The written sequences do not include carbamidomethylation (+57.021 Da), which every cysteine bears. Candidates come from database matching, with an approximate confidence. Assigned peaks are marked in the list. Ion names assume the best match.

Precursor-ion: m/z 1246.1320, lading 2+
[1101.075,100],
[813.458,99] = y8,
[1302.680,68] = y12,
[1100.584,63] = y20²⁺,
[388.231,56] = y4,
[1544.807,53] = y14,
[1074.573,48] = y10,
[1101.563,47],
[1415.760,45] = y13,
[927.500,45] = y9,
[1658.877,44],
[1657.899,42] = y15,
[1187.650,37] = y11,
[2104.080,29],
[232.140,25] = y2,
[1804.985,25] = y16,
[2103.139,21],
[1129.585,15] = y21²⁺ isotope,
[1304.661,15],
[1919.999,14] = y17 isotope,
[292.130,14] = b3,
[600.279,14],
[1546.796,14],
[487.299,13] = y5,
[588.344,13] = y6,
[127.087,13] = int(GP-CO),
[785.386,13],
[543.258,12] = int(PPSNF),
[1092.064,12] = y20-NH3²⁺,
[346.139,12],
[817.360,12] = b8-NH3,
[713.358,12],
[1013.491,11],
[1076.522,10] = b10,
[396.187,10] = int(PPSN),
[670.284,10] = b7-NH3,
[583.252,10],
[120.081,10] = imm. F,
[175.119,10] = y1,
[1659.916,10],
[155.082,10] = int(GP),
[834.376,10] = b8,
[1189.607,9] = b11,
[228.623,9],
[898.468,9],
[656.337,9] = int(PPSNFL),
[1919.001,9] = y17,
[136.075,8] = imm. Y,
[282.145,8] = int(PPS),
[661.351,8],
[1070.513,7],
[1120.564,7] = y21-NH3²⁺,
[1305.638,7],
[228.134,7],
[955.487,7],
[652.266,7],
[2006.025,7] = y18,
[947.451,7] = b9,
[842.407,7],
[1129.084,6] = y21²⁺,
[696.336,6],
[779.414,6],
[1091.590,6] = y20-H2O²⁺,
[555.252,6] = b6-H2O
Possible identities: {"AYGPPSNFLEIDIFNPQTVGVGR": "99%"}
Modifications: none | Calculated monoisotopic mass: 2490.2543 Da | Mass error: -2.0 ppm | Matched intensity: 67% | Cleavages seen: 18 of 22 | Species: Homo sapiens | Precursor neutral mass: 2490.249 Da

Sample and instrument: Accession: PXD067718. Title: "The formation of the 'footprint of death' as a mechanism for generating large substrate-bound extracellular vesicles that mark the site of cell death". Species: Homo sapiens. Sample conditions: strain: A431; treatment: BH3-mimetic cocktail (ABT-737 plus S63845); dose: 2.5 µM ABT-737, 0.5 µM S63845. Enzyme used for proteolysis: trypsin. Acquisition details: instrument Orbitrap Eclipse, fragmentation HCD.